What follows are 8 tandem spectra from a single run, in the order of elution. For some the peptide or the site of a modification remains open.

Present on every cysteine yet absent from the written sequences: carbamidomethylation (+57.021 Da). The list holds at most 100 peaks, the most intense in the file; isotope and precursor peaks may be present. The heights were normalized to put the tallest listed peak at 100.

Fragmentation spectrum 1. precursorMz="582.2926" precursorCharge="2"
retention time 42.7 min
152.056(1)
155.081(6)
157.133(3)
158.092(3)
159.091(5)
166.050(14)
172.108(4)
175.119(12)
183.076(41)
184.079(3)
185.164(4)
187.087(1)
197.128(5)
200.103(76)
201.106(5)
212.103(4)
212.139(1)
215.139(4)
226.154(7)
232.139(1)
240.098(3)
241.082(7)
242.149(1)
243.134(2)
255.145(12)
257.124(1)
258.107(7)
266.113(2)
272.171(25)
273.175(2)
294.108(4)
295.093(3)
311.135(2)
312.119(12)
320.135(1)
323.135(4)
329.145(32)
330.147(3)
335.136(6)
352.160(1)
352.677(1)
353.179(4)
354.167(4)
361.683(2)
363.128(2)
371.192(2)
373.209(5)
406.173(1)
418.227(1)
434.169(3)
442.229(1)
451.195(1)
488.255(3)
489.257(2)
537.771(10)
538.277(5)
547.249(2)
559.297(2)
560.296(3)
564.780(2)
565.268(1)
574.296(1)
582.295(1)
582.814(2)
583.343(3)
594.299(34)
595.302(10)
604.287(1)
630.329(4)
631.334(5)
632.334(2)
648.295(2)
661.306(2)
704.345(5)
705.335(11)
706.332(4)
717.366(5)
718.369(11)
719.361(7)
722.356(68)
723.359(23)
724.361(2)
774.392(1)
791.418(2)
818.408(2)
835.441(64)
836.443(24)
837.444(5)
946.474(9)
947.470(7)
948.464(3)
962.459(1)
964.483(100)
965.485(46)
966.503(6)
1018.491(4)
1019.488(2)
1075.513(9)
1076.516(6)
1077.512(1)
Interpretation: AQELQD(-18.01)GPAPR - good, 85% or none of these - speculative, 15%
Theoretical neutral mass: 1162.5731 Da
Backbone bonds with an ion: 6 of 10
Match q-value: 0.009
Organism: Ruegeria pomeroyi
Residues the ladder does not order: A1-Q2, D6-A9
What each peak is: internal-GP at 155.081 | y1-NH3 at 158.092 | a2 at 172.108 | y1 at 175.119 | b2-NH3 at 183.076 | b2-NH3 isotope at 184.079 | b2 at 200.103 | b2 isotope at 201.106 | internal-EL-CO at 215.139 | internal-QE-H2O at 240.098 | internal-LQ at 242.149 | internal-EL at 243.134 | y2-NH3 at 255.145 | internal-QE at 258.107 | y2 at 272.171 | y2 isotope at 273.175 | b3-H2O at 311.135 | b3-NH3 at 312.119 | internal-D(-18.01)GPA at 323.135 | b3 at 329.145 | b3 isotope at 330.147 | y7-H2O++ at 352.677 | internal-QEL-H2O at 353.179 | y7++ at 361.683 | internal-QEL at 371.192 | y8++ at 418.227 | b4 at 442.229 | y10-H2O++ at 537.771 | y10-H2O++ isotope at 538.277 | prec++ at 582.295 | y6 at 594.299 | y6 isotope at 595.302 | y7-H2O at 704.345 | y7-NH3 at 705.335 | y7-NH3 isotope at 706.332 | y7 at 722.356 | y7 isotope at 723.359 | y7 2nd isotope at 724.361 | y8-NH3 at 818.408 | y8 at 835.441 | y8 isotope at 836.443 | y8 2nd isotope at 837.444 | y9-H2O at 946.474 | y9-H2O isotope at 947.470 | y9 at 964.483 | y9 isotope at 965.485 | y10-NH3 at 1075.513 | y10-NH3 isotope at 1076.516 | y10-NH3 2nd isotope at 1077.512

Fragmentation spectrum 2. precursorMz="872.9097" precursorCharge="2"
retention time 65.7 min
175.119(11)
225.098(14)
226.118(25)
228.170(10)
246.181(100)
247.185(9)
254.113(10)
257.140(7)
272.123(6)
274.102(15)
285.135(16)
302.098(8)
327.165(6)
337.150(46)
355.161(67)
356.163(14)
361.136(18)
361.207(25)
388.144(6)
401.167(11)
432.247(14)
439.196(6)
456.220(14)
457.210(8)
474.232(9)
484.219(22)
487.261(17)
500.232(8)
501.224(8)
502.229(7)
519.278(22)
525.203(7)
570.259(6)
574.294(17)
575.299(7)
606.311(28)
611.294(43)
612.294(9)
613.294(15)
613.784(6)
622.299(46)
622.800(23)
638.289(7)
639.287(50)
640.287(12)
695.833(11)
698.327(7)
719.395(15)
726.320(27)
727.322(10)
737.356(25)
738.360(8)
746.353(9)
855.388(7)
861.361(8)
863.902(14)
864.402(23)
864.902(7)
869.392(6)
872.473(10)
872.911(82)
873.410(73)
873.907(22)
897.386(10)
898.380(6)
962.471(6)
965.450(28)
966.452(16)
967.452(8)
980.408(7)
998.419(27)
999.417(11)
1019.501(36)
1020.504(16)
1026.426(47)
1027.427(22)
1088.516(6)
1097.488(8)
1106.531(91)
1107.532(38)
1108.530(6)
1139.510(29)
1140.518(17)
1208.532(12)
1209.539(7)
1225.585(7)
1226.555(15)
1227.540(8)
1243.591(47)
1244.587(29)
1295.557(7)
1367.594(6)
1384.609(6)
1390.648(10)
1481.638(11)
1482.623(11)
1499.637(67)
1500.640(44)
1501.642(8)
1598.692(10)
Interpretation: DGVT(-18.01)FHSGNELSSADVK - tentative, 60% or D(-18.01)GVTFHSGNELSSADVK - speculative, 25%
The fragments leave the site open.
Organism: Ruegeria pomeroyi
What each peak is (first sequence): internal-HS at 225.098 | y2-H2O at 228.170 | y2 at 246.181 | y2 isotope at 247.185 | b3-H2O at 254.113 | internal-FH-CO at 257.140 | b3 at 272.123 | internal-SAD at 274.102 | internal-FH at 285.135 | a4 at 327.165 | b4-H2O at 337.150 | b4 at 355.161 | b4 isotope at 356.163 | internal-SSAD at 361.136 | y3 at 361.207 | internal-SGNE at 388.144 | y4 at 432.247 | b5-H2O at 484.219 | y5 at 519.278 | b11++ at 570.259 | y6 at 606.311 | a6 at 611.294 | a6 isotope at 612.294 | y12-H2O++ at 613.294 | y12++ at 622.299 | y12++ isotope at 622.800 | b6 at 639.287 | b6 isotope at 640.287 | y13++ at 695.833 | a7 at 698.327 | y7 at 719.395 | b7 at 726.320 | b7 isotope at 727.322 | y14++ at 737.356 | prec-H2O++ at 863.902 | prec-NH3++ at 864.402 | prec-NH3++ isotope at 864.902 | a9 at 869.392 | prec++ at 872.911 | prec++ isotope at 873.410 | prec++ 2nd isotope at 873.907 | b9 at 897.386 | y9 at 962.471 | y10 at 1019.501 | y10 isotope at 1020.504 | b10 at 1026.426 | b10 isotope at 1027.427 | y11-H2O at 1088.516 | y11 at 1106.531 | y11 isotope at 1107.532 | y11 2nd isotope at 1108.530 | b11 at 1139.510 | b11 isotope at 1140.518 | b12-H2O at 1208.532 | b12-H2O isotope at 1209.539 | y12-H2O at 1225.585 | b12 at 1226.555 | y12 at 1243.591 | y12 isotope at 1244.587 | b13-H2O at 1295.557 | b14-NH3 at 1367.594 | b14 at 1384.609 | y13 at 1390.648 | b15-H2O at 1481.638 | b15-NH3 at 1482.623 | b15 at 1499.637 | b15 isotope at 1500.640 | b15 2nd isotope at 1501.642 | b16 at 1598.692

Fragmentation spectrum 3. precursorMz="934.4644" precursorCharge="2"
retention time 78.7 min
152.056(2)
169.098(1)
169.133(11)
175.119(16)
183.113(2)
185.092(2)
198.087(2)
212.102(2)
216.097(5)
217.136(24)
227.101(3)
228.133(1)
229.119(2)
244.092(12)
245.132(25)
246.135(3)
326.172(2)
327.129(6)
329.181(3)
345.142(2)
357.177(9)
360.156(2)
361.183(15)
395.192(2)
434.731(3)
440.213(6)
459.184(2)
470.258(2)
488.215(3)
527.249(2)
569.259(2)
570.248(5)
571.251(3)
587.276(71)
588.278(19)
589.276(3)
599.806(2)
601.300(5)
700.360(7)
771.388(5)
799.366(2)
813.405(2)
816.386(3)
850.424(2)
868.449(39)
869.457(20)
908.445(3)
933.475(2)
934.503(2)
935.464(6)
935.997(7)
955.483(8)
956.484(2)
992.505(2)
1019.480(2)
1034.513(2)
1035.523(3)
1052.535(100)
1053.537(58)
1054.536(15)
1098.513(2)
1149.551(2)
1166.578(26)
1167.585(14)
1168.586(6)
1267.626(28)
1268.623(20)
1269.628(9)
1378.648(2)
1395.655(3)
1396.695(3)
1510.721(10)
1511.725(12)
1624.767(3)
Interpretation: IMLN(+0.98)QTNPSPALPEGER - fair, 65% or IMLNQ(+0.98)TNPSPALPEGER - speculative, 30%
The fragments leave the site open.
Organism: Ruegeria pomeroyi
What each peak is (first sequence): internal-PA at 169.098 | y1 at 175.119 | internal-PS at 185.092 | internal-TN-H2O at 198.087 | internal-NP at 212.102 | internal-TN at 216.097 | a2 at 217.136 | internal-PE at 227.101 | internal-LN(+0.98) at 229.119 | internal-N(+0.98)Q at 244.092 | b2 at 245.132 | b2 isotope at 246.135 | internal-N(+0.98)QT-H2O at 327.129 | internal-N(+0.98)QT at 345.142 | internal-LN(+0.98)Q at 357.177 | internal-MLN(+0.98) at 360.156 | y3 at 361.183 | y8++ at 434.731 | internal-N(+0.98)QTN at 459.184 | internal-MLN(+0.98)Q at 488.215 | y5-NH3 at 570.248 | y5-NH3 isotope at 571.251 | y5 at 587.276 | y5 isotope at 588.278 | y5 2nd isotope at 589.276 | b5 at 601.300 | y6 at 700.360 | b7-NH3 at 799.366 | b7 at 816.386 | y8 at 868.449 | y8 isotope at 869.457 | y9 at 955.483 | y9 isotope at 956.484 | y10 at 1052.535 | y10 isotope at 1053.537 | y10 2nd isotope at 1054.536 | y11-NH3 at 1149.551 | y11 at 1166.578 | y11 isotope at 1167.585 | y11 2nd isotope at 1168.586 | y12 at 1267.626 | y12 isotope at 1268.623 | y12 2nd isotope at 1269.628 | y13-NH3 at 1378.648 | y14 at 1510.721 | y14 isotope at 1511.725

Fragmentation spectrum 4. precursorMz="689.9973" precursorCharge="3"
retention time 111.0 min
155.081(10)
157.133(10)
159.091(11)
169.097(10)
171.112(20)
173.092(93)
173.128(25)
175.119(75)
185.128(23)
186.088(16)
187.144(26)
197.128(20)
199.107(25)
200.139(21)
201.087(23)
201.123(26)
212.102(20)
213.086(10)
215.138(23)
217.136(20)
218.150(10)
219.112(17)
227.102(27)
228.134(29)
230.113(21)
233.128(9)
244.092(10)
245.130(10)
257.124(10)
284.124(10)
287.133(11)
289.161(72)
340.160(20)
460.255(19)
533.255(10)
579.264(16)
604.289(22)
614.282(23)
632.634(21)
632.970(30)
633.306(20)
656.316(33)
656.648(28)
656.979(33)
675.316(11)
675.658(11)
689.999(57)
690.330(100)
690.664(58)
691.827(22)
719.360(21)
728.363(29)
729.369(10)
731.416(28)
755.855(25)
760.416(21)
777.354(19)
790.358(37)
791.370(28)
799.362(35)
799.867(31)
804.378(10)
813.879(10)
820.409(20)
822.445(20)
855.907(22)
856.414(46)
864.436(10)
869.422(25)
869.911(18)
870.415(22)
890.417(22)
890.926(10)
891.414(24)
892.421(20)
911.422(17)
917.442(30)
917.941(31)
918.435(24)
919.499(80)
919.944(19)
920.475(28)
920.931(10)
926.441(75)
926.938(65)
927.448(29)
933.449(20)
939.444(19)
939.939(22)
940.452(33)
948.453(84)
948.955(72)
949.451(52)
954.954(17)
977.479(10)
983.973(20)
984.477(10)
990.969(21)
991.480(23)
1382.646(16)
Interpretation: TAGGALSGVTIGSVMPNLDGGR plus a calcium ion in place of two protons (+37.947 Da), site not determined - tentative, 40% or none of these - tentative, 60%
What each peak is: b2-H2O at 155.081 | b2 at 173.092 | y1 at 175.119 | internal-AGG at 186.088 | b3-H2O at 212.102 | b3 at 230.113 | internal-AGGA at 257.124 | b4 at 287.133 | y3 at 289.161 | b5-H2O at 340.160 | y20+++ at 632.634 | y20+++ isotope at 632.970 | y20+++ 2nd isotope at 633.306 | y21+++ at 656.316 | y21+++ isotope at 656.648 | y21+++ 2nd isotope at 656.979 | prec+++ at 689.999 | prec+++ isotope at 690.330 | prec+++ 2nd isotope at 690.664 | y15++ at 755.855 | y16-H2O++ at 790.358 | y16++ at 799.362 | y16++ isotope at 799.867 | y17++ at 855.907 | y19-NH3++ at 911.422 | y19++ at 919.944 | y20-H2O++ at 939.444 | y20-H2O++ isotope at 939.939 | y20++ at 948.453 | y20++ isotope at 948.955 | y20++ 2nd isotope at 949.451 | y21++ at 983.973 | y21++ isotope at 984.477

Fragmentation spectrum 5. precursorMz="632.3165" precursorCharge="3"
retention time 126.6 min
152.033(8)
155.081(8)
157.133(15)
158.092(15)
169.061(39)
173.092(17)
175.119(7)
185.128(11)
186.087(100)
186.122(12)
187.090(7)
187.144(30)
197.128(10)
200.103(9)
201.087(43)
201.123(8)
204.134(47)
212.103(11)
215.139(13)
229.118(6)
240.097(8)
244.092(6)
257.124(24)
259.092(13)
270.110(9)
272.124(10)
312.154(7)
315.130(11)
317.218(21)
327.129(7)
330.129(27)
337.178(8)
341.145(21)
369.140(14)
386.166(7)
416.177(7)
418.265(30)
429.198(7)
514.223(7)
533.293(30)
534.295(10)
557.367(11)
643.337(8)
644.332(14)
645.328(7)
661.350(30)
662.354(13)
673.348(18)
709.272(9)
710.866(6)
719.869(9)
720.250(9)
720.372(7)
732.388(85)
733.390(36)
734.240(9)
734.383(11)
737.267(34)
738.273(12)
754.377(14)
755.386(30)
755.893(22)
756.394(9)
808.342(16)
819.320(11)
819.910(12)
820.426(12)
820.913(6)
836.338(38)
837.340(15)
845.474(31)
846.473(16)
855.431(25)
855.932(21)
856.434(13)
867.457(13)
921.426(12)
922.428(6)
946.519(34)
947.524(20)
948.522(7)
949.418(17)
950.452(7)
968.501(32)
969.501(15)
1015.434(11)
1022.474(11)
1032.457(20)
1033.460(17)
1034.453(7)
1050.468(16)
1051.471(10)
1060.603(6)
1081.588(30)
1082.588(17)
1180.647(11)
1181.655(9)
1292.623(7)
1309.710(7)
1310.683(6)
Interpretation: ANAEAEEVLTLAQDTLGK with a sodium ion in place of a proton (+21.982 Da) (unlocalised) - good, 90%
Organism: Ruegeria pomeroyi
What each peak is: internal-LA-CO at 157.133 | a2 at 158.092 | b2-NH3 at 169.061 | internal-AE-CO at 173.092 | internal-LA at 185.128 | b2 at 186.087 | y2-H2O at 186.122 | b2 isotope at 187.090 | internal-LT-CO at 187.144 | internal-LT-H2O at 197.128 | internal-AQ at 200.103 | internal-AE at 201.087 | y4-NH3++ at 201.123 | y2 at 204.134 | internal-LT at 215.139 | b3-NH3 at 240.097 | internal-QD at 244.092 | b3 at 257.124 | internal-AEA at 272.124 | internal-NAE at 315.130 | y3 at 317.218 | internal-EAE at 330.129 | b4-NH3 at 369.140 | b4 at 386.166 | internal-AQDT at 416.177 | y4 at 418.265 | y5 at 533.293 | y5 isotope at 534.295 | y6-H2O at 643.337 | y6 at 661.350 | y6 isotope at 662.354 | a7 at 709.272 | y13-H2O++ at 710.866 | y13++ at 719.869 | b7-NH3 at 720.250 | y13++ isotope at 720.372 | y7 at 732.388 | y7 isotope at 733.390 | b7 at 737.267 | b7 isotope at 738.273 | y14++ at 755.386 | y14++ isotope at 755.893 | y14++ 2nd isotope at 756.394 | a8 at 808.342 | y15++ at 819.910 | b8 at 836.338 | b8 isotope at 837.340 | y8 at 845.474 | y8 isotope at 846.473 | y16++ at 855.431 | y16++ isotope at 855.932 | y16++ 2nd isotope at 856.434 | a9 at 921.426 | a9 isotope at 922.428 | y9 at 946.519 | y9 isotope at 947.524 | y9 2nd isotope at 948.522 | b9 at 949.418 | a10 at 1022.474 | b10-H2O at 1032.457 | b10-H2O isotope at 1033.460 | b10 at 1050.468 | b10 isotope at 1051.471

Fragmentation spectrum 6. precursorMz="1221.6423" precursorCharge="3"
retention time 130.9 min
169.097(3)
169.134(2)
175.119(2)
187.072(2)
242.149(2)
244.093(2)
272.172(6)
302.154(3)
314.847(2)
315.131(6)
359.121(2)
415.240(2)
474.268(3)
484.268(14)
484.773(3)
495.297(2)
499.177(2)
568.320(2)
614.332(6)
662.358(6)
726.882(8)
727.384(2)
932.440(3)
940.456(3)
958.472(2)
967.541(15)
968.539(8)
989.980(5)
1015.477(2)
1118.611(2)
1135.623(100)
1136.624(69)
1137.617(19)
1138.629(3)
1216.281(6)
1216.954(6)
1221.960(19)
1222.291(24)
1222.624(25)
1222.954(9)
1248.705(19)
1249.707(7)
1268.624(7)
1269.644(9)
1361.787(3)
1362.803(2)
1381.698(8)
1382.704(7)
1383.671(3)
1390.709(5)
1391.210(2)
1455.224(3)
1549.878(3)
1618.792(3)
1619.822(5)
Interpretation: LGLMAQTGDAGGPVIDDQGTVVGM(+15.99)LLPAPATGQQLPR via the M+2 peak - good, 85% or none of these - speculative, 15%
Theoretical neutral mass: 3659.8651 Da
Backbone bonds with an ion: 12 of 36
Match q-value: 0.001
Organism: Ruegeria pomeroyi
Residues the ladder does not order: L1-M4, A5-Q6, T7-A10, G12-V14, D16-M24, P27-A28, P29-L35
What each peak is: internal-PA at 169.097 | y1 at 175.119 | internal-DA at 187.072 | internal-QL at 242.149 | internal-DQ at 244.093 | y2 at 272.172 | internal-GLM at 302.154 | internal-DDQ at 359.121 | b4 at 415.240 | y9++ at 484.268 | y9++ isotope at 484.773 | y11++ at 568.320 | b6 at 614.332 | b10-H2O at 940.456 | b10 at 958.472 | y9 at 967.541 | y9 isotope at 968.539 | b11 at 1015.477 | y11-NH3 at 1118.611 | y11 at 1135.623 | y11 isotope at 1136.624 | y12 at 1248.705 | y12 isotope at 1249.707 | b14 at 1268.624 | y13 at 1361.787 | b15 at 1381.698 | b15 isotope at 1382.704

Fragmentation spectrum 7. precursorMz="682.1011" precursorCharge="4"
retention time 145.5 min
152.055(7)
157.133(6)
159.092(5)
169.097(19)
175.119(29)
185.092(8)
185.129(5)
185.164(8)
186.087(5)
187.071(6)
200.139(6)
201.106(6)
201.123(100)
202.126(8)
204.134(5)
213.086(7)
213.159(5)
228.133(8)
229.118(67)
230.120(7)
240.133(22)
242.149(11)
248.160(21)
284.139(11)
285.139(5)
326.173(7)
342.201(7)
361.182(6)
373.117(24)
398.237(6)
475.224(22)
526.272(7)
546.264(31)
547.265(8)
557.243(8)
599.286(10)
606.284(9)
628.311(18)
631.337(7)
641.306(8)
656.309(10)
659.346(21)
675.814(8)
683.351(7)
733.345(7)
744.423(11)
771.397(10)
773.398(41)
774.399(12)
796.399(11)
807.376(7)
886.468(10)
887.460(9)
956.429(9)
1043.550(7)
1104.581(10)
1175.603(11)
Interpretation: VLEEPCDILIPAAMEGVINLANADR via the M+2 peak - good, 90%
Theoretical neutral mass: 2722.3670 Da
Backbone bonds with an ion: 11 of 24
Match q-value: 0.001
Organism: Ruegeria pomeroyi
Residues the ladder does not order: V1-L2, E4-I8, P11-V17, A23-D24
What each peak is: y1 at 175.119 | a2 at 185.164 | b2 at 213.159 | internal-PAA at 240.133 | b3 at 342.201 | y3 at 361.182 | internal-PCD at 373.117 | y4 at 475.224 | y5 at 546.264 | y5 isotope at 547.265 | internal-PCDIL at 599.286 | y6 at 659.346 | y15++ at 771.397 | y7 at 773.398 | y7 isotope at 774.399 | y8 at 886.468 | b8 at 956.429

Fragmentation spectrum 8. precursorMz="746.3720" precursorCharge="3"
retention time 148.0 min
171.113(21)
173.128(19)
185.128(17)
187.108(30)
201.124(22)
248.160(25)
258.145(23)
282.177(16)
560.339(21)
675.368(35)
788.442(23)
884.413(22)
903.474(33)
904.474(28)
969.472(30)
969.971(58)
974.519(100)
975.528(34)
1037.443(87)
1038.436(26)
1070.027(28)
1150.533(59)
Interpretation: VSIGIEDADDLIADLDQALTK, carrying a sodium ion in place of a proton (+21.982 Da) at an undetermined site - good, 90%
Organism: Ruegeria pomeroyi
What each peak is: internal-IG at 171.113 | internal-SI-CO at 173.128 | internal-IA at 185.128 | b2 at 187.108 | internal-SI at 201.124 | y2 at 248.160 | internal-SIG at 258.145 | b3-H2O at 282.177 | y5 at 560.339 | y6 at 675.368 | y7 at 788.442 | y16++ at 884.413 | y8 at 903.474 | y8 isotope at 904.474 | y18++ at 969.472 | y18++ isotope at 969.971 | y9 at 974.519 | y9 isotope at 975.528 | b10 at 1037.443 | b11 at 1150.533

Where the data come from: The study's record names Alteromonas macleodii and Ruegeria pomeroyi DSS-3. The sample: strain: DSS-3; material: cells; medium: acetate. Protease for the digest: trypsin. Measured on Orbitrap Fusion.